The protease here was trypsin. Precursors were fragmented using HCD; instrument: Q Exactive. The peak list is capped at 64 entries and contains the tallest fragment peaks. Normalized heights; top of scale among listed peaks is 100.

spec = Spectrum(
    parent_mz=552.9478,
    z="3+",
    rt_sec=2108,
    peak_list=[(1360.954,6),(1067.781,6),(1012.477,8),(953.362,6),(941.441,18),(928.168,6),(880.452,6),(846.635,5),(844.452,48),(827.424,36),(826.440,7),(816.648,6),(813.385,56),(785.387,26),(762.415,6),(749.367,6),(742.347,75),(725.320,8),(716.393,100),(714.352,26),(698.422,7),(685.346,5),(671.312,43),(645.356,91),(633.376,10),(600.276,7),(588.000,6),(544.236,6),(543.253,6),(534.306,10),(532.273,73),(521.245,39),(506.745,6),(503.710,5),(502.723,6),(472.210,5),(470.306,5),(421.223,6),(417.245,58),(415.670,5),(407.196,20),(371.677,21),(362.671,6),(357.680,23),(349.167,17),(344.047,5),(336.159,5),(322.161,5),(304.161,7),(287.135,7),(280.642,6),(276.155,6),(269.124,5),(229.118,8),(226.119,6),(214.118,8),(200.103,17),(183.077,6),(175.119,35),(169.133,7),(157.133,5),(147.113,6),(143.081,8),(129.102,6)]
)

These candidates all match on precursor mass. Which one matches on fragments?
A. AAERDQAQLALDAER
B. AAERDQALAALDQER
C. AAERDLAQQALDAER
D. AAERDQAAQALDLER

D fits best. Count of matched b and y ions: 8 for A, 8 for B, 4 for C and 18 for D.

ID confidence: confident, 99%
Annotation: 716.393 [y6]; 645.356 [y5]; 742.347 [b7]; 532.273 [y4]; 417.245 [y3]; 813.385 [b8]; 844.452 [y7]; 671.312 [b6]; 827.424 [y7-NH3]; 175.119 [y1]; 785.387 [a8]; 714.352 [a7]; 371.677 [b7^2]; 407.196 [b8^2]; 941.441 [b9]; 200.103 [internal QA]; 229.118 [internal LD]; 725.320 [b7-NH3]; 1012.477 [b10]; 143.081 [b2]; 287.135 [y2-NH3]; 304.161 [y2]; 826.440 [y7-H2O]; 749.367 [y13-NH3^2]; 543.253 [b5]; 362.671 [b7-H2O^2]; 506.745 [b10^2]; 336.159 [b6^2]